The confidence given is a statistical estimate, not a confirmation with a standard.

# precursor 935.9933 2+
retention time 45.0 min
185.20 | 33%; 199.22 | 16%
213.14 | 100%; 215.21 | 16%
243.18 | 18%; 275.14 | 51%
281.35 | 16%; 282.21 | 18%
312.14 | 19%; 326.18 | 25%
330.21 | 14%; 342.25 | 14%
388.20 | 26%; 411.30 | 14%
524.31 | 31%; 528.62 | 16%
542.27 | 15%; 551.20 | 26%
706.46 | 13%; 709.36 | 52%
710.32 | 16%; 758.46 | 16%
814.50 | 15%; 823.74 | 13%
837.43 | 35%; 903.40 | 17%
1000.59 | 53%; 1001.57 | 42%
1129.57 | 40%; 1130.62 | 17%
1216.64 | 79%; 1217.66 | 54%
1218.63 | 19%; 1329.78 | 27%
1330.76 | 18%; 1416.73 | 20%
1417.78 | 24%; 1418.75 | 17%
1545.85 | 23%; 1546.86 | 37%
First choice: VLIQ[Deamidated]SLSEYQGTYIGAK
Chance of being right: 98%
PTMs: deamidation on Q4
Molecular formula: C85H135N19O28
Monoisotopic mass: 1869.9724 Da
Precursor mass error: -0.2 ppm
Backbone bonds with an ion: 12 of 16
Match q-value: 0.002
Protein: NLP/P60 protein (Ccel_1956, B8I3G1)
Measured neutral mass: 1869.972 Da
Stretches of unproven order: V1-L2, G11-T12, G15-K17
Assigned peaks:
a2: 185.20
b2: 213.14
y3: 275.14
b3: 326.18
y4: 388.20
b5-H2O: 524.31
b5: 542.27
y5: 551.20
y7: 709.36
y7+i: 710.32
y8: 837.43
y9: 1000.59
y9+i: 1001.57
y10: 1129.57
y10+i: 1130.62
y11: 1216.64
y11+i: 1217.66
y12: 1329.78
y12+i: 1330.76
y13: 1416.73
y14: 1545.85

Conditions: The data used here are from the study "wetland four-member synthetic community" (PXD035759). A four-species synthetic wetland community (cellulolytic fermenter, sulfate reducer, hydrogenotrophic and acetoclastic methanogens) was grown on cellulose for 7 days, with or without daily sulfate addition, to study cross-feeding and the response to sulfate intrusion. Sample conditions: organism: Ruminiclostridium cellulolyticum + Desulfovibrio vulgaris + Methanospirillum hungatei + Methanosaeta concilii; strain: H10 + Hildenborough + JF-1 + GP6; material: cells (quad-culture cell pellet); medium: modified VM medium with 10 g/L cellulose. The proteins underwent trypsin digestion. Instrument: LTQ Orbitrap Elite (fragmentation by HCD). MS2 resolution: low (0.5 m/z tolerance).